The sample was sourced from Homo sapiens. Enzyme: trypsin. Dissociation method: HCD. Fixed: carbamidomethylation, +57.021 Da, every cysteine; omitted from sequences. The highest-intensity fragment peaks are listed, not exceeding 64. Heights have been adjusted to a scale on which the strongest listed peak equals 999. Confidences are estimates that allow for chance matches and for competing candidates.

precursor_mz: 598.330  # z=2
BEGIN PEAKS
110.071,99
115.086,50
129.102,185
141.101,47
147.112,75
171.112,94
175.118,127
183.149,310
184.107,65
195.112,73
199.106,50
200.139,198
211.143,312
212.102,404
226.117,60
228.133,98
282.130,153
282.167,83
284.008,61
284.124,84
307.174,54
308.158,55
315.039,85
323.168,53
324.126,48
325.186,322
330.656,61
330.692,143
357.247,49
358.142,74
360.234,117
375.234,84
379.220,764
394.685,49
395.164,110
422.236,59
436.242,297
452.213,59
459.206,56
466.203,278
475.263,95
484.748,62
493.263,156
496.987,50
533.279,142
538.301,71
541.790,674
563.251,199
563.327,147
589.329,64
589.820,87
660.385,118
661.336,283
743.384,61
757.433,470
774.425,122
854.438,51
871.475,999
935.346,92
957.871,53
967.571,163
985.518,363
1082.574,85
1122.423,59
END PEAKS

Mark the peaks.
[(129.102, "y1-18"), (147.112, "y1"), (183.149, "a2"), (184.107, "internal-PN-28"), (211.143, "b2"), (212.102, "internal-PN"), (307.174, "b3-18"), (308.158, "b3-17"), (325.186, "b3"), (360.234, "y3"), (422.236, "b4"), (436.242, "y7^2+"), (475.263, "y4"), (484.748, "y8-17^2+"), (493.263, "y8^2+"), (533.279, "y9-17^2+"), (541.790, "y9^2+"), (589.329, "precursor-18^2+"), (589.820, "precursor-17^2+"), (661.336, "y5"), (774.425, "y6"), (871.475, "y7"), (985.518, "y8"), (1082.574, "y9")]

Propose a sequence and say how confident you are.
LPNPLWDRGK
Estimated confidence: very strong, 99%

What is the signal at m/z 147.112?
m/z 147.112 is identified as y1, representing the last residue (K), charge 1+.